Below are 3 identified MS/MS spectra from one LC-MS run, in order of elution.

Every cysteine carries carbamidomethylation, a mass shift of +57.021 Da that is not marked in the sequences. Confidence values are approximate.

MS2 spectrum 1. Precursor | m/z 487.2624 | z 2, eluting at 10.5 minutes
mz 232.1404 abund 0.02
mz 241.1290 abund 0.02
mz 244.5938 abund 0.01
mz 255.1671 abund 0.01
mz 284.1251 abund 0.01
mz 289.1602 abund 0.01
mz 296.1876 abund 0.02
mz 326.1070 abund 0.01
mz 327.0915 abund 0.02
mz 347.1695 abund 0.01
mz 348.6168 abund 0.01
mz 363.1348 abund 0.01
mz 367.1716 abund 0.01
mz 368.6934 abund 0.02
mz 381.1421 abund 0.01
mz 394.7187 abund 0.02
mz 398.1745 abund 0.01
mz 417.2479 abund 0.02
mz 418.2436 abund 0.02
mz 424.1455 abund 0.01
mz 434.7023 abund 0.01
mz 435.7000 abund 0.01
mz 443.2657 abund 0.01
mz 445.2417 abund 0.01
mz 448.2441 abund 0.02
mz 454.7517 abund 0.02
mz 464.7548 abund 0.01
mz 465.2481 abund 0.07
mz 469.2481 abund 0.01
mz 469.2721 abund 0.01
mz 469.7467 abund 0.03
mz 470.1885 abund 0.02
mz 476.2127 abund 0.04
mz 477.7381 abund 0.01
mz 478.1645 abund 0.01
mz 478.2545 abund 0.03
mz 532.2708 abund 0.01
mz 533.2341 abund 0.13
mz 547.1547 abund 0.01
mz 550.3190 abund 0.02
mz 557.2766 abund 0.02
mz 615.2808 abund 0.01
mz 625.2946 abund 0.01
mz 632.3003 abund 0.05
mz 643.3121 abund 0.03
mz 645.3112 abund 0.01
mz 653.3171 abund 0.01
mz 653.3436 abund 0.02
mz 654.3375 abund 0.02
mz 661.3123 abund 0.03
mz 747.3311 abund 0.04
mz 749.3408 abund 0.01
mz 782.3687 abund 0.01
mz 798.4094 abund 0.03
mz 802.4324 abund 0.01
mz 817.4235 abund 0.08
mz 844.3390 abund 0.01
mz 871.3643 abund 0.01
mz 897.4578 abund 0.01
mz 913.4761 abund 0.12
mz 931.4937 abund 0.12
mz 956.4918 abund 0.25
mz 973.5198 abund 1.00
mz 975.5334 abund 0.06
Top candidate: RREDLER (good, 90%)
Modified residues: none | Precursor mass error: +0.2 ppm | Intensity explained: 40% | Cleavages seen: 3 of 6
Assigned peaks:
mz 232.1404 abund 0.02 (?)
mz 241.1290 abund 0.02 (?)
mz 244.5938 abund 0.01 (?)
mz 255.1671 abund 0.01 (?)
mz 284.1251 abund 0.01 (?)
mz 289.1602 abund 0.01 (?)
mz 296.1876 abund 0.02 (?)
mz 326.1070 abund 0.01 (?)
mz 327.0915 abund 0.02 (?)
mz 347.1695 abund 0.01 (?)
mz 348.6168 abund 0.01 (?)
mz 363.1348 abund 0.01 (?)
mz 367.1716 abund 0.01 (?)
mz 368.6934 abund 0.02 (?)
mz 381.1421 abund 0.01 (?)
mz 394.7187 abund 0.02 (?)
mz 398.1745 abund 0.01 (?)
mz 417.2479 abund 0.02 (y_3)
mz 418.2436 abund 0.02 (?)
mz 424.1455 abund 0.01 (?)
mz 434.7023 abund 0.01 (?)
mz 435.7000 abund 0.01 (?)
mz 443.2657 abund 0.01 (?)
mz 445.2417 abund 0.01 (?)
mz 448.2441 abund 0.02 (?)
mz 454.7517 abund 0.02 (?)
mz 464.7548 abund 0.01 (?)
mz 465.2481 abund 0.07 (?)
mz 469.2481 abund 0.01 (?)
mz 469.2721 abund 0.01 (?)
mz 469.7467 abund 0.03 (?)
mz 470.1885 abund 0.02 (?)
mz 476.2127 abund 0.04 (?)
mz 477.7381 abund 0.01 (?)
mz 478.1645 abund 0.01 (?)
mz 478.2545 abund 0.03 (prec-H2O++)
mz 532.2708 abund 0.01 (y_4)
mz 533.2341 abund 0.13 (?)
mz 547.1547 abund 0.01 (?)
mz 550.3190 abund 0.02 (?)
mz 557.2766 abund 0.02 (b_4)
mz 615.2808 abund 0.01 (?)
mz 625.2946 abund 0.01 (?)
mz 632.3003 abund 0.05 (?)
mz 643.3121 abund 0.03 (?)
mz 645.3112 abund 0.01 (?)
mz 653.3171 abund 0.01 (?)
mz 653.3436 abund 0.02 (?)
mz 654.3375 abund 0.02 (?)
mz 661.3123 abund 0.03 (y_5)
mz 747.3311 abund 0.04 (?)
mz 749.3408 abund 0.01 (?)
mz 782.3687 abund 0.01 (?)
mz 798.4094 abund 0.03 (?)
mz 802.4324 abund 0.01 (?)
mz 817.4235 abund 0.08 (?)
mz 844.3390 abund 0.01 (?)
mz 871.3643 abund 0.01 (?)
mz 897.4578 abund 0.01 (?)
mz 913.4761 abund 0.12 (?)
mz 931.4937 abund 0.12 (?)
mz 956.4918 abund 0.25 (?)
mz 973.5198 abund 1.00 (prec)
mz 975.5334 abund 0.06 (?)

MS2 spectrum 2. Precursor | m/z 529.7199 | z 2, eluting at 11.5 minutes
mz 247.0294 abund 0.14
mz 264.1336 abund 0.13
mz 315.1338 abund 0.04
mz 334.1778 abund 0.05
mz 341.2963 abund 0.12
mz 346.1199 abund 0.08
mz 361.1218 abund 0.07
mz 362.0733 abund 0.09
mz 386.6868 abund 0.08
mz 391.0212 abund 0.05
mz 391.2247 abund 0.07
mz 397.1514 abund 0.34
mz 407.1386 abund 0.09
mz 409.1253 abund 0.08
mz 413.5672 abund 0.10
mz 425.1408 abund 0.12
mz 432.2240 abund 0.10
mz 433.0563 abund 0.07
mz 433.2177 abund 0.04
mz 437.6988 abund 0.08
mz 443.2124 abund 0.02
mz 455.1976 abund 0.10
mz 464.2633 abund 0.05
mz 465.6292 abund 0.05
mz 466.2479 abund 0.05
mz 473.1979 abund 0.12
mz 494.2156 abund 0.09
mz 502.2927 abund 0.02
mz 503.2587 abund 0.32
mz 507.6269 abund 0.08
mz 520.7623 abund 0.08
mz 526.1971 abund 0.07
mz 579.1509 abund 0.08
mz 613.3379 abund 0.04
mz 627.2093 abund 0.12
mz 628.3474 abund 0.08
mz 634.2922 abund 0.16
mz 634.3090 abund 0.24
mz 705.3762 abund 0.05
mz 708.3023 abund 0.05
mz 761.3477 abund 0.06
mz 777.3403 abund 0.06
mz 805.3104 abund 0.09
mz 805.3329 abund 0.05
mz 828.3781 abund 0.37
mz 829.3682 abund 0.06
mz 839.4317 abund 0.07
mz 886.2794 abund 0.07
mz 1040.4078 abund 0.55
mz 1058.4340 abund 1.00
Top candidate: DDGHMAGAER (good, 90%)
Modified residues: none | Precursor mass error: +0.5 ppm | Intensity explained: 37% | Cleavages seen: 4 of 9
Assigned peaks:
mz 247.0294 abund 0.14 (?)
mz 264.1336 abund 0.13 (?)
mz 315.1338 abund 0.04 (?)
mz 334.1778 abund 0.05 (?)
mz 341.2963 abund 0.12 (?)
mz 346.1199 abund 0.08 (?)
mz 361.1218 abund 0.07 (?)
mz 362.0733 abund 0.09 (?)
mz 386.6868 abund 0.08 (?)
mz 391.0212 abund 0.05 (?)
mz 391.2247 abund 0.07 (?)
mz 397.1514 abund 0.34 (?)
mz 407.1386 abund 0.09 (b_4-H2O)
mz 409.1253 abund 0.08 (?)
mz 413.5672 abund 0.10 (?)
mz 425.1408 abund 0.12 (b_4)
mz 432.2240 abund 0.10 (y_4)
mz 433.0563 abund 0.07 (?)
mz 433.2177 abund 0.04 (?)
mz 437.6988 abund 0.08 (?)
mz 443.2124 abund 0.02 (?)
mz 455.1976 abund 0.10 (?)
mz 464.2633 abund 0.05 (?)
mz 465.6292 abund 0.05 (?)
mz 466.2479 abund 0.05 (?)
mz 473.1979 abund 0.12 (?)
mz 494.2156 abund 0.09 (?)
mz 502.2927 abund 0.02 (?)
mz 503.2587 abund 0.32 (y_5)
mz 507.6269 abund 0.08 (?)
mz 520.7623 abund 0.08 (?)
mz 526.1971 abund 0.07 (?)
mz 579.1509 abund 0.08 (?)
mz 613.3379 abund 0.04 (?)
mz 627.2093 abund 0.12 (b_6)
mz 628.3474 abund 0.08 (?)
mz 634.2922 abund 0.16 (y_6)
mz 634.3090 abund 0.24 (?)
mz 705.3762 abund 0.05 (?)
mz 708.3023 abund 0.05 (?)
mz 761.3477 abund 0.06 (?)
mz 777.3403 abund 0.06 (?)
mz 805.3104 abund 0.09 (?)
mz 805.3329 abund 0.05 (?)
mz 828.3781 abund 0.37 (y_8)
mz 829.3682 abund 0.06 (?)
mz 839.4317 abund 0.07 (?)
mz 886.2794 abund 0.07 (?)
mz 1040.4078 abund 0.55 (?)
mz 1058.4340 abund 1.00 (prec)

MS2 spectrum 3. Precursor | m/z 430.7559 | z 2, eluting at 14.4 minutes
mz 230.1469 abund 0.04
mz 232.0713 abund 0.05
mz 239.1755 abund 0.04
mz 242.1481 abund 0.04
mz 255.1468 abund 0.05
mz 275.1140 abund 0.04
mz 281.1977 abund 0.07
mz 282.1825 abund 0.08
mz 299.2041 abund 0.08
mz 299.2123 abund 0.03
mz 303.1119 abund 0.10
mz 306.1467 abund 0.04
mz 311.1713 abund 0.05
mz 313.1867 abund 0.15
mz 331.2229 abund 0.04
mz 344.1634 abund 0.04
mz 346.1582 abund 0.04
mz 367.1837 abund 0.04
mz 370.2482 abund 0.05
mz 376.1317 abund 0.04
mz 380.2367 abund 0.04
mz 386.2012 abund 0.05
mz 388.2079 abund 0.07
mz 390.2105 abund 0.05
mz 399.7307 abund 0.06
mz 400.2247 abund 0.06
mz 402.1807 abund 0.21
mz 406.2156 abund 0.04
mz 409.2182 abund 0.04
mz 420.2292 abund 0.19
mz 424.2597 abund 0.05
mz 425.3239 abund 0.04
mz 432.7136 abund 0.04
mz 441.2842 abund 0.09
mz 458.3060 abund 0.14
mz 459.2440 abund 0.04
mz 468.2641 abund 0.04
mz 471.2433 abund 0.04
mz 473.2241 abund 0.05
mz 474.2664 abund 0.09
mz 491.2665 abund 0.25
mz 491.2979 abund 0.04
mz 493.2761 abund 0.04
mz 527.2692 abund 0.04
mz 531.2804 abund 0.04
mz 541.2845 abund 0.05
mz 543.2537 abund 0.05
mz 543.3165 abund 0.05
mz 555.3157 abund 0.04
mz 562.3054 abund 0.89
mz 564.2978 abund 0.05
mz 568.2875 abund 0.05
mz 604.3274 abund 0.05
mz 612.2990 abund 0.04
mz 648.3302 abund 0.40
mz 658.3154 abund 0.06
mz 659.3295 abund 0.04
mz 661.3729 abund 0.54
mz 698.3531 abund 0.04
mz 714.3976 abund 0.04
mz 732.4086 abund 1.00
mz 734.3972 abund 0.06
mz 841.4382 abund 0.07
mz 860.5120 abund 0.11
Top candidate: KAVAACLK (firm, 99%)
Modified residues: only the fixed ones | Precursor mass error: +2.7 ppm | Intensity explained: 58% | Cleavages seen: 6 of 7
Assigned peaks:
mz 230.1469 abund 0.04 (?)
mz 232.0713 abund 0.05 (?)
mz 239.1755 abund 0.04 (?)
mz 242.1481 abund 0.04 (?)
mz 255.1468 abund 0.05 (?)
mz 275.1140 abund 0.04 (?)
mz 281.1977 abund 0.07 (b_3-H2O)
mz 282.1825 abund 0.08 (b_3-NH3)
mz 299.2041 abund 0.08 (b_3)
mz 299.2123 abund 0.03 (?)
mz 303.1119 abund 0.10 (int. AAC)
mz 306.1467 abund 0.04 (?)
mz 311.1713 abund 0.05 (?)
mz 313.1867 abund 0.15 (int. AVAA)
mz 331.2229 abund 0.04 (?)
mz 344.1634 abund 0.04 (?)
mz 346.1582 abund 0.04 (?)
mz 367.1837 abund 0.04 (?)
mz 370.2482 abund 0.05 (b_4)
mz 376.1317 abund 0.04 (?)
mz 380.2367 abund 0.04 (?)
mz 386.2012 abund 0.05 (?)
mz 388.2079 abund 0.07 (?)
mz 390.2105 abund 0.05 (?)
mz 399.7307 abund 0.06 (?)
mz 400.2247 abund 0.06 (?)
mz 402.1807 abund 0.21 (int. VAAC)
mz 406.2156 abund 0.04 (?)
mz 409.2182 abund 0.04 (?)
mz 420.2292 abund 0.19 (y_3)
mz 424.2597 abund 0.05 (b_5-NH3)
mz 425.3239 abund 0.04 (?)
mz 432.7136 abund 0.04 (?)
mz 441.2842 abund 0.09 (b_5)
mz 458.3060 abund 0.14 (?)
mz 459.2440 abund 0.04 (?)
mz 468.2641 abund 0.04 (?)
mz 471.2433 abund 0.04 (?)
mz 473.2241 abund 0.05 (?)
mz 474.2664 abund 0.09 (?)
mz 491.2665 abund 0.25 (y_4)
mz 491.2979 abund 0.04 (?)
mz 493.2761 abund 0.04 (?)
mz 527.2692 abund 0.04 (?)
mz 531.2804 abund 0.04 (?)
mz 541.2845 abund 0.05 (?)
mz 543.2537 abund 0.05 (?)
mz 543.3165 abund 0.05 (?)
mz 555.3157 abund 0.04 (?)
mz 562.3054 abund 0.89 (y_5)
mz 564.2978 abund 0.05 (?)
mz 568.2875 abund 0.05 (?)
mz 604.3274 abund 0.05 (?)
mz 612.2990 abund 0.04 (?)
mz 648.3302 abund 0.40 (?)
mz 658.3154 abund 0.06 (?)
mz 659.3295 abund 0.04 (?)
mz 661.3729 abund 0.54 (y_6)
mz 698.3531 abund 0.04 (?)
mz 714.3976 abund 0.04 (b_7)
mz 732.4086 abund 1.00 (y_7)
mz 734.3972 abund 0.06 (?)
mz 841.4382 abund 0.07 (?)
mz 860.5120 abund 0.11 (?)

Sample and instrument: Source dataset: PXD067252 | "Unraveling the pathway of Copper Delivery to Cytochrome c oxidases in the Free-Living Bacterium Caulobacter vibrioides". The sample was obtained from Caulobacter vibrioides NA1000. The protease here was trypsin. Instrument = timsTOF Pro.